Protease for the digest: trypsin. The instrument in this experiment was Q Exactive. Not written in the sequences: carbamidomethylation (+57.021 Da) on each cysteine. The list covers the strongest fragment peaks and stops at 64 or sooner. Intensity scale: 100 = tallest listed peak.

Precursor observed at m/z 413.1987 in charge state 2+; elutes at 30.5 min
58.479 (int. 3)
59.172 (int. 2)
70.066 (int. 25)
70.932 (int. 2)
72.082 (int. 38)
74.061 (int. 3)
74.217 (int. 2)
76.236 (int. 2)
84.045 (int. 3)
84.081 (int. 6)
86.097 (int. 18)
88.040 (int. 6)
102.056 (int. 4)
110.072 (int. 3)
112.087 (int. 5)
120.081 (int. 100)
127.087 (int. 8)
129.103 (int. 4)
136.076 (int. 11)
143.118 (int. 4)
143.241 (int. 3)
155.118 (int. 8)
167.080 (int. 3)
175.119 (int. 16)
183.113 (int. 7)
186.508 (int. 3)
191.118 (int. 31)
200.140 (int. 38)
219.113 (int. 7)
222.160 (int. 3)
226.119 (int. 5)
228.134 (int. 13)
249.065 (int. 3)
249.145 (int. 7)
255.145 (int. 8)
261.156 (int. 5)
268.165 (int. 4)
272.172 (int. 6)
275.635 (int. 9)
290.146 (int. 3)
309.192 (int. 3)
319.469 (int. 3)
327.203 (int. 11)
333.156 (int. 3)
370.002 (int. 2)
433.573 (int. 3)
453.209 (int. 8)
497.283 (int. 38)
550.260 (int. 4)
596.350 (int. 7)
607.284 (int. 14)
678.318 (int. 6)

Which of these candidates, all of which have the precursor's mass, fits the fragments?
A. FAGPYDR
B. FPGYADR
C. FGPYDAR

Which one? A, FAGPYDR. The counts of b and y ions that match are 8 for A, 3 for B and 2 for C.

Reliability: 0.99
Annotation:
120.08 imm(F)
191.12 a2
70.07 imm(P)
175.12 y1
607.28 y5
136.08 imm(Y)
275.64 y4²⁺
453.21 y3
219.11 b2
678.32 y6
88.04 imm(D)
226.12 int(AGP)
112.09 imm(R-NH3)
550.26 y4
290.15 y2